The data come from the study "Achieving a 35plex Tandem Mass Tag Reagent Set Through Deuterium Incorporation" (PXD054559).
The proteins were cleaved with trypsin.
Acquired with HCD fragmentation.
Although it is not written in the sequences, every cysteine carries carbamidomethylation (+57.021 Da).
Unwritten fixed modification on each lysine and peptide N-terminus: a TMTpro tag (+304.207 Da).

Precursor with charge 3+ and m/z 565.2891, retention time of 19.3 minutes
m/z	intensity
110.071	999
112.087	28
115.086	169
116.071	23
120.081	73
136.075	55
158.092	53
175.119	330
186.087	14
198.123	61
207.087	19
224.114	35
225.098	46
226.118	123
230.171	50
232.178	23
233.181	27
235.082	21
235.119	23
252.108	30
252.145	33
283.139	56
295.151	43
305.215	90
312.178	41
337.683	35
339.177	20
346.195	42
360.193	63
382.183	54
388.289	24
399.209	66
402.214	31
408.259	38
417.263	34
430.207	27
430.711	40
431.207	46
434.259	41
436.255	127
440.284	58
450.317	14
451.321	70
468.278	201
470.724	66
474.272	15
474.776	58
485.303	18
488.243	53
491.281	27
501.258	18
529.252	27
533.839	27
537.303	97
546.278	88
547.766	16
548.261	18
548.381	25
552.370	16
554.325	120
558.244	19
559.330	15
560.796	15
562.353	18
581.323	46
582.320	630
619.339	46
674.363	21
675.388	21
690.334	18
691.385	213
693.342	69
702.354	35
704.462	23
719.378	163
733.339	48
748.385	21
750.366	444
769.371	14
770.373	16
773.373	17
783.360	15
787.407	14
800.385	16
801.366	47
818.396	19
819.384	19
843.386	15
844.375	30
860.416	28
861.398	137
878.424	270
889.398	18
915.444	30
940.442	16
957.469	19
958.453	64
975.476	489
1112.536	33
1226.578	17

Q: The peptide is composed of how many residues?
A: Residues: 11.

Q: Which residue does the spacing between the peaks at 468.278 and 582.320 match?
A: The gap is 114.042, which matches asparagine (N), residue mass 114.043.

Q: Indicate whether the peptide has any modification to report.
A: None.

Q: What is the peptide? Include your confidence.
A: YNHPQGFFSHR (prob. 99%)

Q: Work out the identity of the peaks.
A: Imm-H (110.071); Imm-R-NH3 (112.087); Imm-F (120.081); Imm-Y (136.075); y1-NH3+ (158.092); y1+ (175.119); int. QG (186.087); int. PQ-CO (198.123); int. SH-H2O (207.087); int. NH-CO (224.114); int. SH (225.098); int. PQ (226.118); int. HP (235.119); int. NH (252.108); int. PQG (283.139); y2-NH3+ (295.151); whole tag (305.215); y2+ (312.178); b3++ (360.193); y3-NH3+ (382.183); y3+ (399.209); int. PQGF (430.207); y7-H2O++ (430.711); y7-NH3++ (431.207); a1+ (440.284); b1+ (468.278); y8++ (488.243); b6++ (501.258); y4-NH3+ (529.252); y4+ (546.278); y9-H2O++ (547.766); y9-NH3++ (548.261); a2+ (554.325); b2+ (582.320); a3+ (691.385); y5+ (693.342); b3-NH3+ (702.354); b3+ (719.378); y6-NH3+ (733.339); y6+ (750.366); y7-H2O+ (860.416); y7-NH3+ (861.398); y7+ (878.424); y8-H2O+ (957.469); y8-NH3+ (958.453); y8+ (975.476); y9+ (1112.536); y10+ (1226.578)

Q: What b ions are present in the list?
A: b1, b2, b3 and b6.

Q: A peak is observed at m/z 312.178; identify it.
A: What appears at m/z 312.178 is y2+, namely the last 2 residues (HR), charge 1+.

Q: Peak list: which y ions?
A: y1, y2, y3, y4, y5, y6, y7, y8, y9 and y10.

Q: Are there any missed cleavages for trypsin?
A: There are none.